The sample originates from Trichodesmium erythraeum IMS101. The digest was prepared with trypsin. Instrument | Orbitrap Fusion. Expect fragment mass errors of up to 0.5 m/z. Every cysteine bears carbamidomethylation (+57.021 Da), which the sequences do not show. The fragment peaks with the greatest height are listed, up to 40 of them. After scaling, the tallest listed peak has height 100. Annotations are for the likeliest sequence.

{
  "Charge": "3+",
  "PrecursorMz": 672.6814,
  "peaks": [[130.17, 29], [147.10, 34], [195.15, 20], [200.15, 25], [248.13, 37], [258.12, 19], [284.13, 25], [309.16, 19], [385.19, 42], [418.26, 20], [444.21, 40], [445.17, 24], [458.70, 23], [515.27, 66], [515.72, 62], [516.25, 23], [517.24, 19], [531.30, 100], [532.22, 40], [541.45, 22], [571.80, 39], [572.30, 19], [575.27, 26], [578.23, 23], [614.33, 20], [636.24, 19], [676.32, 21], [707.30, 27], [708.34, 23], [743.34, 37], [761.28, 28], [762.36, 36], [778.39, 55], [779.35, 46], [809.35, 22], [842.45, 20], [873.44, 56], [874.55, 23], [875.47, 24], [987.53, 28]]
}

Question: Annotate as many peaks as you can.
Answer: 147.10: y1 +K, 248.13: y2 +T, 531.30: y4 +PW, 761.28: y6 +TE, 987.53: y8 +LL, 200.15: b3 +AAG, 578.23: b6 +HQL, 707.30: b7 +E, 778.39: b8 +A, 458.70: b9²⁺ +H, 515.27: b10²⁺ +N, 571.80: b11²⁺ +L, 743.34: b14²⁺ +LTE, 130.17: y1-NH3, 309.16: a4, 532.22: y4 isotope

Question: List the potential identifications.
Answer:
#1 AAGHQLEAHNLLTEPWTK [very high, 99%]